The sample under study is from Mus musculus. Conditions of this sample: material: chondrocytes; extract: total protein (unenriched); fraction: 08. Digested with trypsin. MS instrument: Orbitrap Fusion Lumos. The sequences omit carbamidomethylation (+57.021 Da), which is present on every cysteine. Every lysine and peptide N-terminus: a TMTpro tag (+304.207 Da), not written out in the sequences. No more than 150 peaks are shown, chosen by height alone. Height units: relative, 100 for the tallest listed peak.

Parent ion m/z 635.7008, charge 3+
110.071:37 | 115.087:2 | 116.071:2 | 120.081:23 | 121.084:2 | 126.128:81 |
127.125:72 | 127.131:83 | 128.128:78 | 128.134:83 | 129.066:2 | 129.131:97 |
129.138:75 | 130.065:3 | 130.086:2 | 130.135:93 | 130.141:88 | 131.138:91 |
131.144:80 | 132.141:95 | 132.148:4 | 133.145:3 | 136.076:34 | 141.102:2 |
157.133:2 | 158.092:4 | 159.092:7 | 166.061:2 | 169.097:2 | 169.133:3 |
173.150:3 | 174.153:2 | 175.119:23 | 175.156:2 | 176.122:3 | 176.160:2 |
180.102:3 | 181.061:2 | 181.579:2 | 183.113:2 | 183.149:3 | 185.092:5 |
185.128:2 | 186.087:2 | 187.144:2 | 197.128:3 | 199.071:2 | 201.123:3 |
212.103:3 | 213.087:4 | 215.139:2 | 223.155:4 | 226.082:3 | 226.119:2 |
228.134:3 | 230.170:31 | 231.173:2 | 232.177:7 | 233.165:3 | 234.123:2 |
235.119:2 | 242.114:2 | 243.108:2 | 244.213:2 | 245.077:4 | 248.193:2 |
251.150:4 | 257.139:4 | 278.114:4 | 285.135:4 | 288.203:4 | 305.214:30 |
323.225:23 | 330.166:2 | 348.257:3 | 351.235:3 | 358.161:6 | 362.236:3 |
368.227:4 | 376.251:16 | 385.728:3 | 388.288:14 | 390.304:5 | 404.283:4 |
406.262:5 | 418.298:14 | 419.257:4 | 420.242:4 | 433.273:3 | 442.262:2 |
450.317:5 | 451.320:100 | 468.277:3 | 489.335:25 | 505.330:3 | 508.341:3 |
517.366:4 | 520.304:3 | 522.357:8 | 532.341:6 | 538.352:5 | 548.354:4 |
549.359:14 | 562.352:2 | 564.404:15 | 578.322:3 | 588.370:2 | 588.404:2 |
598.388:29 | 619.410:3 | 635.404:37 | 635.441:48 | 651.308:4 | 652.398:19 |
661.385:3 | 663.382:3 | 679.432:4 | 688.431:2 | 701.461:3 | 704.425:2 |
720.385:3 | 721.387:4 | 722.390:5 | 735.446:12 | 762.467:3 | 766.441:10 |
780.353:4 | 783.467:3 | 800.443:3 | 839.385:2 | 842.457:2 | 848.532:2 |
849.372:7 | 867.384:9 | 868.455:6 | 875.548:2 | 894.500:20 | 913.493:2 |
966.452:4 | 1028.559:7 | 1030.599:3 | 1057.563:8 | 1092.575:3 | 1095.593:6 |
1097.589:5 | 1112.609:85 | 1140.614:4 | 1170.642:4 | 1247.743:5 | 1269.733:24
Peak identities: 451.320 is y1 +K; 598.388 is y2 +F; 735.446 is y3 +H; 368.227 is y3++; 848.532 is y4 +I; 376.251 is b1 +A; 489.335 is b2 +L; 652.398 is b3 +Y; 766.441 is b4 +N; 894.500 is b5 +Q; 1057.563 is b6 +Y; 1170.642 is b7 +I; 348.257 is a1; 110.071 is immonium H; 120.081 is immonium F; 136.076 is immonium Y; 305.214 is tag ion; 126.128 is reporter ion; 127.125 is reporter ion; 127.131 is reporter ion; 128.128 is reporter ion; 128.134 is reporter ion; 129.131 is reporter ion; 129.138 is reporter ion; 130.135 is reporter ion; 130.141 is reporter ion; 131.138 is reporter ion; 131.144 is reporter ion; 132.141 is reporter ion; 132.148 is reporter ion; 133.145 is reporter ion; 121.084 is immonium F iso1
Assignment: ALYNQYIHFK, 99%
Calculated mass: 1904.0805 Da; Precursor mass error: +0.0 ppm; Explained intensity: 67%; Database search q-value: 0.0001; Protein's organism: Mus musculus; Measured neutral mass: 1904.081 Da